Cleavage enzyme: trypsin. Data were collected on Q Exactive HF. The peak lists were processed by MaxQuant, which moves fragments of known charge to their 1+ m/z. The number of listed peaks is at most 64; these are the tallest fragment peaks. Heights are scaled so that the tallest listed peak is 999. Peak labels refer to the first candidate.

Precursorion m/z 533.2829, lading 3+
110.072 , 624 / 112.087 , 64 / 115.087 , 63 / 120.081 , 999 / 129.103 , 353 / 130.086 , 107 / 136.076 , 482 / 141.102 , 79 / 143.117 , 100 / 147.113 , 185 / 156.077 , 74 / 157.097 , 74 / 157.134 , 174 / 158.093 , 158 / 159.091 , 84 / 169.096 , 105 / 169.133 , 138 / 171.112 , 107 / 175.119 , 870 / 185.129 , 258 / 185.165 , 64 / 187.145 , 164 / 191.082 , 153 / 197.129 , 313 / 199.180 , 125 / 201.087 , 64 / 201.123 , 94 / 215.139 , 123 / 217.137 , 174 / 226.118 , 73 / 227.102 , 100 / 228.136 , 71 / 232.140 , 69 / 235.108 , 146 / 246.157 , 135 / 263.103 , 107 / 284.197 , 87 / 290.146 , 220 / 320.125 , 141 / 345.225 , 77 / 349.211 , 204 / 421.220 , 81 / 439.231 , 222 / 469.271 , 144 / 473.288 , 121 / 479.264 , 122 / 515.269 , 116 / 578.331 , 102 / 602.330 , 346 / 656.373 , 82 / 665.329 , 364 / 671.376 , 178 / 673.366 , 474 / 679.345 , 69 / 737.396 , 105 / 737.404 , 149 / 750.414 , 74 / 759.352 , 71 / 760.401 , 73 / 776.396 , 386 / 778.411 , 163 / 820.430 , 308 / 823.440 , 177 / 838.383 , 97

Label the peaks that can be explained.
175.12 y1 +R, 246.16 y2 +A, 345.23 y3 +V, 473.29 y4 +Q, 602.33 y5 +E, 673.37 y6 +A, 820.43 y7 +F, 439.23 b4, 665.33 b6 +PE, 778.41 b7 +L, 158.09 y1-NH3, 421.22 b4-H2O, 760.40 b7-H2O, 750.41 a7, 143.12 internal VA-CO, 171.11 internal VA, 187.15 internal TL-CO, 197.13 internal TL-H2O, 201.09 internal AE, 215.14 internal TL, 227.10 internal PE, 228.14 internal QV, 110.07 H immonium, 112.09 R-NH3 immonium, 120.08 F immonium

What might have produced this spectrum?
HSTLPELFAEQVAR (very high)

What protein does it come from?
Tyrocidine synthase 3 (tycC3, A0ABY3YY77), residues 1472 to 1485.

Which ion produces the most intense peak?
The peak at m/z 120.081 comes from F immonium, that is, the immonium ion of phenylalanine.